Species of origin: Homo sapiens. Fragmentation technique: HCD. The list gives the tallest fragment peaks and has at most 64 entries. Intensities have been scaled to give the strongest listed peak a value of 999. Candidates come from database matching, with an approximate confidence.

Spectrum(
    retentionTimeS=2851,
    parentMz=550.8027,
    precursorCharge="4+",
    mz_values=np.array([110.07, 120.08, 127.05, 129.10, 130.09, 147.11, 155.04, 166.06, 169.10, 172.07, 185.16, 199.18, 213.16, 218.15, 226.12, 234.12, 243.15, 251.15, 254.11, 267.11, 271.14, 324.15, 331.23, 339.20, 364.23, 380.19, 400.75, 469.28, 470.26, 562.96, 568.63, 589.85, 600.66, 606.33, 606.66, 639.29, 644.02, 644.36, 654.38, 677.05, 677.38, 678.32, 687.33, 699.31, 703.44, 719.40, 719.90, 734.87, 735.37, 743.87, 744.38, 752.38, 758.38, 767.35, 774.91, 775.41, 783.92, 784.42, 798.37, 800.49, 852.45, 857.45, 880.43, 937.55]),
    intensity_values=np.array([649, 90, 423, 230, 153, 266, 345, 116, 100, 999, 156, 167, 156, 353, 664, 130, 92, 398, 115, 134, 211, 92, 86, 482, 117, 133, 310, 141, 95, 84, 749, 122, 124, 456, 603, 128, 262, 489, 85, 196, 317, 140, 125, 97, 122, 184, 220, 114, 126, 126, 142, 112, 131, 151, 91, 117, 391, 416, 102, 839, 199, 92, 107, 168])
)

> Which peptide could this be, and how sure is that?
{"GNVLLHEMQIQHPTASLIAK": "very high"}

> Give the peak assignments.
147.11 -> y1 | 218.15 -> y2 | 331.23 -> y3 | 703.44 -> y7 | 800.49 -> y8 | 400.75 -> y8²⁺ | 937.55 -> y9 | 469.28 -> y9²⁺ | 589.85 -> y11²⁺ | 719.40 -> y13²⁺ | 783.92 -> y14²⁺ | 852.45 -> y15²⁺ | 568.63 -> y15³⁺ | 606.33 -> y16³⁺ | 644.02 -> y17³⁺ | 677.05 -> y18³⁺ | 172.07 -> b2 | 271.14 -> b3 | 129.10 -> y1-H2O | 130.09 -> y1-NH3 | 774.91 -> y14-H2O²⁺ | 775.41 -> y14-NH3²⁺ | 155.04 -> b2-NH3 | 254.11 -> b3-NH3 | 243.15 -> a3 | 185.16 -> int(VL-CO) | 213.16 -> int(VL) | 251.15 -> int(LH) | 267.11 -> int(HE) | 364.23 -> int(LLH) | 380.19 -> int(LHE) | 470.26 -> int(PTASL) | 110.07 -> H immonium | 606.66 -> y16³⁺+i | 644.36 -> y17³⁺+i | 677.38 -> y18³⁺+i | 719.90 -> y13²⁺+i | 784.42 -> y14²⁺+i

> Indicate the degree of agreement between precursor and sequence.
The theoretical value, m/z 550.8031, yields a relative error of -0.8 ppm.

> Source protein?
T-complex protein 1 subunit zeta (CCT6A, P40227), residues 60 to 79.

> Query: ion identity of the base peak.
m/z 172.07 is labelled b2, which refers to the first 2 residues (GN), charge 1+.

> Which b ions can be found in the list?
b2 and b3.